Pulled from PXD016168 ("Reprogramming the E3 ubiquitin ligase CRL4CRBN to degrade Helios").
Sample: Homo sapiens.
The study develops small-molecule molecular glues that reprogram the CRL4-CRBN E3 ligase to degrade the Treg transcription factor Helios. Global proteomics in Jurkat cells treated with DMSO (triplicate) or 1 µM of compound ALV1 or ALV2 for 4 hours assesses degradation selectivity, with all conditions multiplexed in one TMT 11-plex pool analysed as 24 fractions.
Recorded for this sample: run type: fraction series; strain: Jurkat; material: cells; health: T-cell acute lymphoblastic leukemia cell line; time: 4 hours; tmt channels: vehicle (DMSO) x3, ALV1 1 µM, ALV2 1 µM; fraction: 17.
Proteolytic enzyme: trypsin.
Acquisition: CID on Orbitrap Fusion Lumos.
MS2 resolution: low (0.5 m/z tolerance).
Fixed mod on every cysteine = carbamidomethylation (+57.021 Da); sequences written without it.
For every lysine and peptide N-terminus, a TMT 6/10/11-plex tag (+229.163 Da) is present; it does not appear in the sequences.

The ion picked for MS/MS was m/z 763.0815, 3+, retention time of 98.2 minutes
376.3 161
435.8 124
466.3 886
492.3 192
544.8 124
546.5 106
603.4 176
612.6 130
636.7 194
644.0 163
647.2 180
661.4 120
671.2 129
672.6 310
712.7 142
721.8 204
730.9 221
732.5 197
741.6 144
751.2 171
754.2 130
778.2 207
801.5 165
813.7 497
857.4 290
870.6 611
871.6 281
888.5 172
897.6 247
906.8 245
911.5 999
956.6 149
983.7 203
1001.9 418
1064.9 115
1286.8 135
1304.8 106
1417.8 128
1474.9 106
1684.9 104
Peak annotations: {"y4": 466.3, "y5 +H": 603.4, "y7 +PI": 813.7, "y8 +G": 870.6, "y9 +L": 983.7, "y12 +SSQ(deam)": 1286.8, "b7": 888.5, "b11": 1304.8, "b12 +L": 1417.8, "b13 +G": 1474.9, "b15 +PI": 1684.9, "b16++ +H": 911.5, "y12++ or b11-H2O++": 644.0, "b6 or y15++": 801.5, "y8 isotope": 871.6}
Assignment: LASQGDSISSQ(deam)LGPIHPPPR - 0.90
Modified residues: deamidation on Q11
Calculated mass: 2286.2171 Da
Explained intensity: 50%
Bond coverage: 7 of 19
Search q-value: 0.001
Protein: Far upstream element-binding protein 2 (KHSRP, Q92945)
Protein positions: 123-142
Protein's organism: Homo sapiens
Precursor neutral mass: 2286.223 Da